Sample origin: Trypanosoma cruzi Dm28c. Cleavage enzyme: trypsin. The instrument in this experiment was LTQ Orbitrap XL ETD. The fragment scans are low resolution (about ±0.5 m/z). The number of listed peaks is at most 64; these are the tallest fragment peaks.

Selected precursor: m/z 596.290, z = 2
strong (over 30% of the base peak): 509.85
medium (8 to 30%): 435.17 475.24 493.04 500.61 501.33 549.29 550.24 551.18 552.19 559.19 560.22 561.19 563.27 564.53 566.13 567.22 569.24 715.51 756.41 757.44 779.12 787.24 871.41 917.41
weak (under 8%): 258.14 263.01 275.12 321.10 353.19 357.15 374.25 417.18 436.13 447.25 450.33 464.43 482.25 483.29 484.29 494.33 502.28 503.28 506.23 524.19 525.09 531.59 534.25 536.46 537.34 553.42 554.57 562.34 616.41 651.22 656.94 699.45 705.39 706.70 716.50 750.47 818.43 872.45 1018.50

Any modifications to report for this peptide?
Yep: acetylation on the N-terminus.

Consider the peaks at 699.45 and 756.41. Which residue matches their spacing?
With a residue mass of 57.02, glycine (G) matches the gap of 56.96.

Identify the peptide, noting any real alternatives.
(ac)-MFDGDPLVQK 99%

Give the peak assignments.
275.12 = y2, 374.25 = y3, 699.45 = y6, 756.41 = y7, 871.41 = y8, 1018.50 = y9, 509.85 = y9 2+, 321.10 = b2, 493.04 = b4, 705.39 = b6, 818.43 = b7, 917.41 = b8, 258.14 = y2-NH3, 357.15 = y3-NH3, 475.24 = b4-H2O, 757.44 = y7 isotope, 872.45 = y8 isotope

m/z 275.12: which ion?
The ion observed at m/z 275.12 is y2. It represents the last 2 residues (QK), charge 1+.

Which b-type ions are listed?
b2, b4, b6, b7 and b8.

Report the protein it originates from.
ODAD1 central coiled coil region domain-containing protein (TCDM_08833, V5BBE7), residues 1 to 10.

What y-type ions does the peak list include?
y2, y3, y6, y7, y8 and y9.